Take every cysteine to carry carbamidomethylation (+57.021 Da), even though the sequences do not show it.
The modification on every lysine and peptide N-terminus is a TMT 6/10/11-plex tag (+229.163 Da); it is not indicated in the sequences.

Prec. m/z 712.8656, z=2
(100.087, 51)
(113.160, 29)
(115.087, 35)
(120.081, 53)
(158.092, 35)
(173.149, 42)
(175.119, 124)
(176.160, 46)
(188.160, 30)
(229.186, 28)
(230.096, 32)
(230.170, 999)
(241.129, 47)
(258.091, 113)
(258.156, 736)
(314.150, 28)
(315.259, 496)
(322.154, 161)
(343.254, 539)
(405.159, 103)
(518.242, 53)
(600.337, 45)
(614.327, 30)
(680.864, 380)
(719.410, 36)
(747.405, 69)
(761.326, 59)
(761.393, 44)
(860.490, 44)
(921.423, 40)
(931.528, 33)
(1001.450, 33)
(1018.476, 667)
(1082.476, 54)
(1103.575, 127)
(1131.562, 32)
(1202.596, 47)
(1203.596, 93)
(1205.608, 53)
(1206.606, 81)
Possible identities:
1. IPCFLAGDM[Oxidation]R, high, 99%
PTMs: oxidation on M9
Formula: C59[13C]4H102N15[15N]O17S2
Monoisotopic mass: 1423.7155 Da
Matched intensity: 85%
Bond coverage: 7 of 9
Protein: Myeloperoxidase (Mpo, A0A0G2K1A2)
Location: 371-380
Stretches of unproven order: P2-C3, G7-D8
Marked peaks: y1 (175.119) | y2 (322.154) | y9 (1082.476) | b1 (343.254) | b3 (600.337) | b4 (747.405) | b5 (860.490) | b6 (931.528) | b8 (1103.575) | y1-NH3 (158.092) | y2-CH4SO (258.156) | y6-CH4SO (614.327) | y7-CH4SO (761.393) | y8-CH4SO (921.423) | y9-CH4SO (1018.476) | a1 (315.259) | a4 (719.410) | precursor-CH4SO++ (680.864) | int(PCF) (405.159) | int(PCFL) (518.242) | immonium F (120.081) | intact tag (230.170)

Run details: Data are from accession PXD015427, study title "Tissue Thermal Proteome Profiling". The sample was taken from Rattus norvegicus. Proteins were subjected to digestion with trypsin. MS/MS on Q Exactive, fragmentation by HCD.